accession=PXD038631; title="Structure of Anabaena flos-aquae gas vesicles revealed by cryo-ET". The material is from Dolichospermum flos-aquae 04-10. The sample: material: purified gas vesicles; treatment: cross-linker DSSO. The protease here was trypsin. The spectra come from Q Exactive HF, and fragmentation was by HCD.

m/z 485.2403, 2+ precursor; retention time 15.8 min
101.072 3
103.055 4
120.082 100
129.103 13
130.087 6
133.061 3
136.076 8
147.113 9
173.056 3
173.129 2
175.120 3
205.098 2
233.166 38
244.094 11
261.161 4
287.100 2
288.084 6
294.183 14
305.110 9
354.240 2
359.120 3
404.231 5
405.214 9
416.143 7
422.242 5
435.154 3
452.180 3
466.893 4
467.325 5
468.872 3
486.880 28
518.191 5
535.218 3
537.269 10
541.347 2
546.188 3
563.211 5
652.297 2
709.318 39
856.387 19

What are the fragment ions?
- y1, 147.113
- y2, 294.183
- y3, 422.242
- y4, 537.269
- y5, 652.297
- y6, 709.318
- y7, 856.387
- b2, 261.161
- y1-H2O, 129.103
- y1-NH3, 130.087
- y3-H2O, 404.231
- y3-NH3, 405.214
- a2, 233.166
- GD internal, 173.056
- FG internal, 205.098
- DQ internal, 244.094
- GDD internal, 288.084
- DDQ internal, 359.120
- GDDQ internal, 416.143
- FGDD internal, 435.154
- immonium Q, 101.072
- immonium F, 120.082

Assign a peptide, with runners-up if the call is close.
LFGDDQFK
P(correct): 0.99